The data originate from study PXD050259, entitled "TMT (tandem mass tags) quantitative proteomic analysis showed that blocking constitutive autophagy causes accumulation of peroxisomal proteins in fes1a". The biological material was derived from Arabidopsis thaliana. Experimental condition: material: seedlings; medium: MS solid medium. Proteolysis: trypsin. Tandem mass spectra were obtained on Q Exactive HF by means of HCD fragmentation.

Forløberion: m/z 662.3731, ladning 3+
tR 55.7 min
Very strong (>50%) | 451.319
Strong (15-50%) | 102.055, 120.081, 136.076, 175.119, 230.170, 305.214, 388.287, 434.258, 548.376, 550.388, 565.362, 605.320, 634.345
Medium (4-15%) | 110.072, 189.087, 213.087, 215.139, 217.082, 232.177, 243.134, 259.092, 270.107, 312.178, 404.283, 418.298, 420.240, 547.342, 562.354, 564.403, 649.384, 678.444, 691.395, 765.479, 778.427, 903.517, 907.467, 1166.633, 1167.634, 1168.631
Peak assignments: 451.319 is y1 +K[TMTpro], 565.362 is y2 +N, 678.444 is y3 +L, 765.479 is y4 +S, 217.082 is b2 +SE, 649.384 is b3 +K[TMTpro], 778.427 is b4 +E, 907.467 is b5 +E, 189.087 is a2, 691.395 is EK[TMTpro]E internal, 102.055 is imm(E), 305.214 is whole tag
Candidate: SEK[TMTpro]EELEASLNK[TMTpro]
Certainty: 0.99
Other candidates: none
Mods: a TMTpro tag on K3 and a TMTpro tag on K12; Formula: C73[13C]14H147N17[15N]4O30; Theoretical neutral mass: 1984.0974 Da; Share of listed intensity explained: 40%; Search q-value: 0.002; Precursor neutral mass: 1984.097 Da; Order taken from the database: S1-E2, L6-A8